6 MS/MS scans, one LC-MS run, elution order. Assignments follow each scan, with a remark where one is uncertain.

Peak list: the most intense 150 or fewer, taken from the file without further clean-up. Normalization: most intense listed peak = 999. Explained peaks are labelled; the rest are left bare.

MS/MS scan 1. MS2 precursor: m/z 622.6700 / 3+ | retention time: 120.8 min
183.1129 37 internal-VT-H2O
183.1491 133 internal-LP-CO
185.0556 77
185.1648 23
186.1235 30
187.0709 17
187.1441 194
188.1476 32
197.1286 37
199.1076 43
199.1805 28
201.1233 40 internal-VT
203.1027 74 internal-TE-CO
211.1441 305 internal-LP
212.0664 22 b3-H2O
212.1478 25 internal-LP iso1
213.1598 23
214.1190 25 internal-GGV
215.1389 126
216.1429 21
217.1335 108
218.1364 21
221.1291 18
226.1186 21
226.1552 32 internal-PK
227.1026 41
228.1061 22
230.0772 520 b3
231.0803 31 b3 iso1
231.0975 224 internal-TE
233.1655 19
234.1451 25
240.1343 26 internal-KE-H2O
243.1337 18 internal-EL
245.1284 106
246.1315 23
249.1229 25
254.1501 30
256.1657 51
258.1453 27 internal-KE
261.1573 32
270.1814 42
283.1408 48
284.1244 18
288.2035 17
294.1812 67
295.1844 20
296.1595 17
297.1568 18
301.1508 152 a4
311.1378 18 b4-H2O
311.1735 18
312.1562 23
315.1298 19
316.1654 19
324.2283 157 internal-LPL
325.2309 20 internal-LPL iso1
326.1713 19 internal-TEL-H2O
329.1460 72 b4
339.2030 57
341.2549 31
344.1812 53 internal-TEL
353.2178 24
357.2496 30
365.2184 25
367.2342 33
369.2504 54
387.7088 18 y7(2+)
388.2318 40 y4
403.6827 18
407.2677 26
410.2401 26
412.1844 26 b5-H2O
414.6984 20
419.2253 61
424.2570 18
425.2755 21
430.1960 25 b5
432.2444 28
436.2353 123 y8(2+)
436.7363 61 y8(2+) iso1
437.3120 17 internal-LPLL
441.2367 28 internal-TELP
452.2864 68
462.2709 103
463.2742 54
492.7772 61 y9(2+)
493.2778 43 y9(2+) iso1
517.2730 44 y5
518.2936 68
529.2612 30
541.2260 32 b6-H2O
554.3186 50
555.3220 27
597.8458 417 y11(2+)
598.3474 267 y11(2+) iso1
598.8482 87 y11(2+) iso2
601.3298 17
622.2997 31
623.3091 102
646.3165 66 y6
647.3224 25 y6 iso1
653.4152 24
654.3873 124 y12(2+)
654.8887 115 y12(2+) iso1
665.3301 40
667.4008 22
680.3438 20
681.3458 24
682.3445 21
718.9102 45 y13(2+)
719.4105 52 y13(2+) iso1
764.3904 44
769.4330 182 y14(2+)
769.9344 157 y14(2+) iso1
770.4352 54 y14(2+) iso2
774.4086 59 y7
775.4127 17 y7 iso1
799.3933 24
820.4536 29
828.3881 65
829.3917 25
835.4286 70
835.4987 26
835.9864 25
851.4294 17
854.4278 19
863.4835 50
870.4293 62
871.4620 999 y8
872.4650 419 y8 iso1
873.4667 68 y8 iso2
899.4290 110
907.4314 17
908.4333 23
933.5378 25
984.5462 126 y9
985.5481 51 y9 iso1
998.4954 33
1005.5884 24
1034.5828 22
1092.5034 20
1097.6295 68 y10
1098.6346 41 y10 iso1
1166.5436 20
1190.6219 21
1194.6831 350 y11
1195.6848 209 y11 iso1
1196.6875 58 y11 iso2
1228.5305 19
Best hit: DGGVTELPLLPKEEAAAR - confident
Modified residues: none
Calculated monoisotopic mass: 1864.9894 Da
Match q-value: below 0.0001
Looks chimeric with: LTDAQVGNAVAYM[+15.9949]VGQSK (3+), giving b2 215.1389, y2 234.1451, y4 419.2253, y5 518.2936, b5 529.2612, y6 665.3301, b8 799.3933, y7 828.3881, b9 870.4293, y8 899.4290, y9 998.4954

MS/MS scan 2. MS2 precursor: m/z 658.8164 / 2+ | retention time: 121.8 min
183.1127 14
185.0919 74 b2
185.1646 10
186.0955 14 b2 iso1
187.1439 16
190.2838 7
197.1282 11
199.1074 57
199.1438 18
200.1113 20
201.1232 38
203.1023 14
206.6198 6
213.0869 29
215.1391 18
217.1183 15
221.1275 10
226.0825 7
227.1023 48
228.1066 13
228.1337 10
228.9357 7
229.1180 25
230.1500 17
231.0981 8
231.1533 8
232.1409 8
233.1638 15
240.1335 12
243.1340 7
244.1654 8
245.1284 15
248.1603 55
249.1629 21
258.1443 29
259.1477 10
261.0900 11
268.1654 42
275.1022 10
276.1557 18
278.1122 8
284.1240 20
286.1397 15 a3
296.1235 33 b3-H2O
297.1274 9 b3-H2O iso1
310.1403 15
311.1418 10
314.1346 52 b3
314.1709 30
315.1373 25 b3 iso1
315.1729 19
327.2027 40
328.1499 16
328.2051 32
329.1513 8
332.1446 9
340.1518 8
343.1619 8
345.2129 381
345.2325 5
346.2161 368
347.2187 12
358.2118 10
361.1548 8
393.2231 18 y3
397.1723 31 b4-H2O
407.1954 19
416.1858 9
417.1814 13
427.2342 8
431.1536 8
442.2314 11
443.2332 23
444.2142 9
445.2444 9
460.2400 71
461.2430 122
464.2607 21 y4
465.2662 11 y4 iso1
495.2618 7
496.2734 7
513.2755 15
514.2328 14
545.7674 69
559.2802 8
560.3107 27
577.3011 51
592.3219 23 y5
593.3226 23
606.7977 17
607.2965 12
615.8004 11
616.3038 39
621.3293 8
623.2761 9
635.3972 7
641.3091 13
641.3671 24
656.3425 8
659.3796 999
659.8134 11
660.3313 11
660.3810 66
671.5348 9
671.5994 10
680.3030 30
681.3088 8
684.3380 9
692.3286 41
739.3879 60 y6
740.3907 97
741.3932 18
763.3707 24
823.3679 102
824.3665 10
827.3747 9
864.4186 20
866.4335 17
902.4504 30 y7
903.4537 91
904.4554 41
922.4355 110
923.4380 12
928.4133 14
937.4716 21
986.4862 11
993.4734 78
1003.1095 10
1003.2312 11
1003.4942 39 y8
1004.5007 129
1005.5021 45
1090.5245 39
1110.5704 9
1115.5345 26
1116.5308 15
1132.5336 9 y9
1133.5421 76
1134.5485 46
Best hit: SPETYFQAAFR - probable
Modified residues: none
Calculated monoisotopic mass: 1315.6197 Da
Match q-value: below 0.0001

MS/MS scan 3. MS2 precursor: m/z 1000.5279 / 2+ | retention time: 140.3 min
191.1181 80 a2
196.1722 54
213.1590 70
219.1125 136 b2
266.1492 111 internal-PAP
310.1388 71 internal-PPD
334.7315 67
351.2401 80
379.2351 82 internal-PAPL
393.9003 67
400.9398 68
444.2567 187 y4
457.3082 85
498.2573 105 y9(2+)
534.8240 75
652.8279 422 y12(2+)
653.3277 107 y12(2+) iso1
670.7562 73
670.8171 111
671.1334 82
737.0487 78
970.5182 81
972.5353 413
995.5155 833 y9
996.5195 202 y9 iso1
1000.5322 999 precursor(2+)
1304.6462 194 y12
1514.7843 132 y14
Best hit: AFVPAPLPPDPPLEDTPAR - probable
Modified residues: none
Calculated monoisotopic mass: 1999.0415 Da
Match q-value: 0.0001

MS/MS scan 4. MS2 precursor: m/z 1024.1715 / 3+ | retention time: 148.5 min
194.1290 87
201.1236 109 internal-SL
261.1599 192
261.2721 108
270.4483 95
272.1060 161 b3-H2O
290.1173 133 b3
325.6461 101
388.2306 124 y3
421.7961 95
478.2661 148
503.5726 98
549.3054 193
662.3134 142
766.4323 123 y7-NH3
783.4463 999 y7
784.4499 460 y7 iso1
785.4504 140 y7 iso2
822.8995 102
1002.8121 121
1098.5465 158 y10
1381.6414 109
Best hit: MASLANVGVITGELKDEEDEADPNAIVNR - possible

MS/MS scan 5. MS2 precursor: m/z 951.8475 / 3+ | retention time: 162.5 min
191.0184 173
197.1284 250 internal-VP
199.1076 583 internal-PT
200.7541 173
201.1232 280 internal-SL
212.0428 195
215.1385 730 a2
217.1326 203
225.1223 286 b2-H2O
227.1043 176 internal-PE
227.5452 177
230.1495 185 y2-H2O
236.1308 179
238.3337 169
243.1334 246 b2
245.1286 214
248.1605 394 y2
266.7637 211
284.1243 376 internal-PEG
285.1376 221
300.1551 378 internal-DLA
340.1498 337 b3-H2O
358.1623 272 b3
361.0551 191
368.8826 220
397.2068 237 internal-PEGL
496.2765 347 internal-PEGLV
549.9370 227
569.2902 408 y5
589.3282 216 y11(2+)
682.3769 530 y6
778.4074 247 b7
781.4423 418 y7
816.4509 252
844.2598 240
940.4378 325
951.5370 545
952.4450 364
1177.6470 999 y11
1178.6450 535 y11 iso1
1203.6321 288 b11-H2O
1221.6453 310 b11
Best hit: EIDLAVHSLKDVPTGTPEGLVISSFTK - probable
Modified residues: none
Calculated monoisotopic mass: 2852.5171 Da
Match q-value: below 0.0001

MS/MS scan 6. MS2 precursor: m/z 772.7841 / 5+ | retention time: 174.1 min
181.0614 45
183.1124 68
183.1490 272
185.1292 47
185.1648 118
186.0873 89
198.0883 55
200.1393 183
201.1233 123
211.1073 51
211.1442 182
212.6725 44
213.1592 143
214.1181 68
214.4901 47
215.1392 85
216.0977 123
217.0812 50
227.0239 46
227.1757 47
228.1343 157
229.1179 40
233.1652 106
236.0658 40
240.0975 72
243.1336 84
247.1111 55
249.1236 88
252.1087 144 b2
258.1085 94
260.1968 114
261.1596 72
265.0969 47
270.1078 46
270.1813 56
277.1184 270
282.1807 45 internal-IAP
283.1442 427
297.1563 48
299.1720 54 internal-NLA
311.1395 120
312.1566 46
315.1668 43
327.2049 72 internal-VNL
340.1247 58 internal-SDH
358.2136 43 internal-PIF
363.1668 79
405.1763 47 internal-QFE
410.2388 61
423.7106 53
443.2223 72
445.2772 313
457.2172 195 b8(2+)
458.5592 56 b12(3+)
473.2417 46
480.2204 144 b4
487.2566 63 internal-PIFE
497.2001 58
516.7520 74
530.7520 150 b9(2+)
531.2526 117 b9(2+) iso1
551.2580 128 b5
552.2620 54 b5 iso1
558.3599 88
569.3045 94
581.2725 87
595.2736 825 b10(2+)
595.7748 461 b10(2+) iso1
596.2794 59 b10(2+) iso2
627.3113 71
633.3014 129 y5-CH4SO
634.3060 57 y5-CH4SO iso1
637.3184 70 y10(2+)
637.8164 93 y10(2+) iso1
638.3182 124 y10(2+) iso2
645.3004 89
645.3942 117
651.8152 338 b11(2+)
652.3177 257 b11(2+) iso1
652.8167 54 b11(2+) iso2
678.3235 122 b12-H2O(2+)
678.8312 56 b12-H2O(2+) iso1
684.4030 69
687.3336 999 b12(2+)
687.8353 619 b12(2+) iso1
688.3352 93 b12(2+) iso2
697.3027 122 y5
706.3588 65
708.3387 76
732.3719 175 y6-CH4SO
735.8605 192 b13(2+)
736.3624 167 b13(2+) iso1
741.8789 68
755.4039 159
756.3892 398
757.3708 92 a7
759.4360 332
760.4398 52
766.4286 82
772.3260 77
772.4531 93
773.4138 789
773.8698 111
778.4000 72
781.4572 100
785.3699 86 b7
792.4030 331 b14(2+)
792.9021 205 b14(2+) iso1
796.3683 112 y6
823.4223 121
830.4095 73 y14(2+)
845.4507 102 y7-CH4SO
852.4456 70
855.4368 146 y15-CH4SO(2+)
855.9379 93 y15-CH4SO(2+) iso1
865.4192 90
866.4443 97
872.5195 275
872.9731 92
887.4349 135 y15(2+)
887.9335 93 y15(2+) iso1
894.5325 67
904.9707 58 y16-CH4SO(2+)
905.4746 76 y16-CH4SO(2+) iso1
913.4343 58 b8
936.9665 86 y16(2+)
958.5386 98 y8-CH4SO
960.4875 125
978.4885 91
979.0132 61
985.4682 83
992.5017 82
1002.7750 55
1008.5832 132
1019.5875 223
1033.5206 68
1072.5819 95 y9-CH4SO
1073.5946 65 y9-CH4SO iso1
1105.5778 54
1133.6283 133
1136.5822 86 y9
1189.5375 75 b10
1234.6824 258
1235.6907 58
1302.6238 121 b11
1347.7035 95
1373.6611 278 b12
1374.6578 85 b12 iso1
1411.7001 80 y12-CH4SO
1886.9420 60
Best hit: HNEVAPHQFEIAPIFEQVNLASDHNLLVM[+15.9949]EVM[+15.9949]R - confident
Modified residues: oxidation on M29 and oxidation on M32
Calculated monoisotopic mass: 3858.8822 Da
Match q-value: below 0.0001

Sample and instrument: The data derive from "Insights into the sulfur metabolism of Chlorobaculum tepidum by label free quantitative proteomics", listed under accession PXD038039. The sample was prepared from Chlorobaculum tepidum TLS. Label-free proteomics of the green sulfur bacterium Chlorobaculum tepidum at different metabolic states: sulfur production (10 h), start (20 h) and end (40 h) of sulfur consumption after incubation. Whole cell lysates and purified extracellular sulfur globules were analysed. Lysis in S-TRAP buffer, TCEP/IAA, S-TRAP digestion, C18 desalting; nanoLC (C18, 45 min gradient for globules, 180 min for cells) on Orbitrap Fusion Lumos, DDA, HCD. The digesting enzyme was trypsin. Peptide fragmentation: HCD.